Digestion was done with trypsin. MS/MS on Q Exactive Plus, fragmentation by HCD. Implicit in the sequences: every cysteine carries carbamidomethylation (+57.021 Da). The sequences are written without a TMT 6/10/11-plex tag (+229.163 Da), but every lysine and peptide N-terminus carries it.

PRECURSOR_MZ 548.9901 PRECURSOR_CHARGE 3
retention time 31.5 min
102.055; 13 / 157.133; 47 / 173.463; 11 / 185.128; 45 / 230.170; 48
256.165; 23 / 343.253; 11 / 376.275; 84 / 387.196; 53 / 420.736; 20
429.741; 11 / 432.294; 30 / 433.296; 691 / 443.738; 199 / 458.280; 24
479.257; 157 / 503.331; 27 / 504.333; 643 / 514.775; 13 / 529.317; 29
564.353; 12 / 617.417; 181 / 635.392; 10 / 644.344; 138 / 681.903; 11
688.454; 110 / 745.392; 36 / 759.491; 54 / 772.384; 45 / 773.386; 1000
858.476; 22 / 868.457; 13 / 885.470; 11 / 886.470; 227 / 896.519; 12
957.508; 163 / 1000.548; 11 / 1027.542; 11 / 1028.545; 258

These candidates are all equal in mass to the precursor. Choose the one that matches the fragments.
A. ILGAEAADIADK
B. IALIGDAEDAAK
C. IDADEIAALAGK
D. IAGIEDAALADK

The answer is IDADEIAALAGK, option C. For the b and y ions, the match counts are 2 for A, 2 for B, 14 for C and 2 for D.

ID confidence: 99%
Matched peaks:
m/z 376.275: y1
m/z 433.296: y2
m/z 504.333: y3
m/z 617.417: y4
m/z 688.454: y5
m/z 759.491: y6
m/z 343.253: b1
m/z 458.280: b2
m/z 529.317: b3
m/z 644.344: b4
m/z 773.386: b5
m/z 886.470: b6
m/z 957.508: b7
m/z 1028.545: b8
m/z 868.457: b6-H2O
m/z 745.392: a5
m/z 858.476: a6
m/z 1000.548: a8
m/z 157.133: int IA-CO
m/z 185.128: int IA
m/z 256.165: int IAA
m/z 102.055: imm E
m/z 230.170: cleaved tag